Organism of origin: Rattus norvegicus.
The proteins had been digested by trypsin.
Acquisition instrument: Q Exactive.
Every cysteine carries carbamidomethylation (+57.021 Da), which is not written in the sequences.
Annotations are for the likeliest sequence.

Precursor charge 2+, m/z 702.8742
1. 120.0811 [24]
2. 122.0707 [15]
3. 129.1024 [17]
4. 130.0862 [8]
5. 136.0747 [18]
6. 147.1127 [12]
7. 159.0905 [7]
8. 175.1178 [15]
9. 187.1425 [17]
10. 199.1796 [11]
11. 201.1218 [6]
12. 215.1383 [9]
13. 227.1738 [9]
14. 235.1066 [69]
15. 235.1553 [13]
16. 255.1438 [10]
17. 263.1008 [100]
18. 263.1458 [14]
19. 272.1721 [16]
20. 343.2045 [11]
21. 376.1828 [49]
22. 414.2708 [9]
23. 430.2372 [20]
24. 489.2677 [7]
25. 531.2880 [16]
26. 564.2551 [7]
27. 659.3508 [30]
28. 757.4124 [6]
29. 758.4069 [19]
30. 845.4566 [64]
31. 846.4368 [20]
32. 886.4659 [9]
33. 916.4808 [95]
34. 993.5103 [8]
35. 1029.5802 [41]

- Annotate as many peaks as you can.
  - 175.12: y1 +R
- 272.17: y2 +P
- 343.20: y3 +A
- 430.24: y4 +S
- 531.29: y5 +T
- 659.35: y6 +Q
- 758.41: y7 +V
- 845.46: y8 +S
- 916.48: y9 +A
- 1029.58: y10 +L
- 263.10: b2 +DF
- 376.18: b3 +L
- 489.27: b4 +L
- 255.14: y2-NH3
- 235.11: a2
- 199.18: int(LL-CO)
- 227.17: int(LL)
- 120.08: F immonium

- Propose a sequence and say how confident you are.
  DFLLASVQTSAPR [secure]